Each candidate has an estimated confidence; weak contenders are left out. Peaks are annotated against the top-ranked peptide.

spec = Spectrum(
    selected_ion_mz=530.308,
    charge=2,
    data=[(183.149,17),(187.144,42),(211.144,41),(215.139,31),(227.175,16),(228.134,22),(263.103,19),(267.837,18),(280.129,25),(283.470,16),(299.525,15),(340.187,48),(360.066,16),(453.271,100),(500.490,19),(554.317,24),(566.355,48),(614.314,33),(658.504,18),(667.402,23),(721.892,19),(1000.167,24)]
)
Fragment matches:
y2 280.129
b2 215.139
b5 554.317
b6 667.402
y2-NH3 263.103
a2 187.144
int(PLE) 340.187
int(PLEL) 453.271
int(PLELL) 566.355
Suggested sequence: LTPLELLNF
Assignment confidence: confident, 99%
Lower-ranked matches: -
PTMs: none
Elemental formula: C51H82N10O14
Calculated mass: 1058.6012 Da
Matched intensity: 57%
Cleavages seen: 4 of 8
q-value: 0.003
Protein's organism: Saccharomyces cerevisiae
Neutral mass: 1058.601 Da
Specificity: one end was not made by the enzyme

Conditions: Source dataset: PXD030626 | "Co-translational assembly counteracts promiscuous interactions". Material from Saccharomyces cerevisiae was analysed. Strep-Tactin affinity pull-down eluates reduced (TCEP), alkylated (IAA), S-trap tryptic digestion, OASIS desalting; nano-LC C18 (50 cm) 90 min gradient, data-dependent HCD on Orbitrap Fusion Lumos. The sample: material: affinity pull-down eluate. enzyme=trypsin. Acquisition was done on Orbitrap Fusion Lumos. Multiply charged fragments may be listed at their singly charged m/z, since the data were charge-deconvoluted.